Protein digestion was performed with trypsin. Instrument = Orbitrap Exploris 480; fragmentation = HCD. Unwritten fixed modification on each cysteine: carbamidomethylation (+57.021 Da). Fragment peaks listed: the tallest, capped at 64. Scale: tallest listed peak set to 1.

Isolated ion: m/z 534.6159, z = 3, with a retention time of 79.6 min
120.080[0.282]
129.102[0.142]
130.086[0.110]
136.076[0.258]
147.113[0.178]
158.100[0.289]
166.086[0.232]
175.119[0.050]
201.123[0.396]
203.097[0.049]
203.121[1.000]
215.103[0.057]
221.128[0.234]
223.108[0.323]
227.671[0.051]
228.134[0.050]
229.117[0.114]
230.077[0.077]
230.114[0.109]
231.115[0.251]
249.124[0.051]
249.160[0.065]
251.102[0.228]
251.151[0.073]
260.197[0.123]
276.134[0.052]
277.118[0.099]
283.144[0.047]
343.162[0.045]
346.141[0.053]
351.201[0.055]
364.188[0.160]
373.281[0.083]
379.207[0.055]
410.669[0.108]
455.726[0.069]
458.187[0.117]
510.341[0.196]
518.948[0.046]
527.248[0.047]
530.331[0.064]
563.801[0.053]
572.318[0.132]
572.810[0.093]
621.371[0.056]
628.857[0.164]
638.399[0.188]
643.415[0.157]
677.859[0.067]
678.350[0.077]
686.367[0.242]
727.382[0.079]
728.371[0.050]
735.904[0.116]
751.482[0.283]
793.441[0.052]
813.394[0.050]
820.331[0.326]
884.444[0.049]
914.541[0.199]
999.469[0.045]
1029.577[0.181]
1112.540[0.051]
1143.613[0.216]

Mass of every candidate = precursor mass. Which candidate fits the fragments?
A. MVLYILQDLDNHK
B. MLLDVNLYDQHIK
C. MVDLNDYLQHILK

The answer is MVDLNDYLQHILK, option C.

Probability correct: 99%
Fragment ions:
y_1+: 147.113
y_2+: 260.197
y_3+: 373.281
y_4+: 510.341
y_5+: 638.399
y_6+: 751.482
y_7+: 914.541
y_8+: 1029.577
y_9+: 1143.613
y_9++: 572.318
y_10++: 628.857
y_11++: 686.367
y_12++: 735.904
b_2+: 231.115
b_3+: 346.141
b_12++: 728.371
y_1-H2O+: 129.102
y_1-NH3+: 130.086
y_5-NH3+: 621.371
y_9-NH3++: 563.801
y_11-NH3++: 677.859
y_12-NH3++: 727.382
a_2+: 203.121
int. DL-CO: 201.123
int. VD: 215.103
int. LN: 228.134
int. DL: 229.117
int. ND: 230.077
int. HI: 251.151
int. DLN: 343.162
int. LQH: 379.207
int. DLND: 458.187
imm(Y): 136.076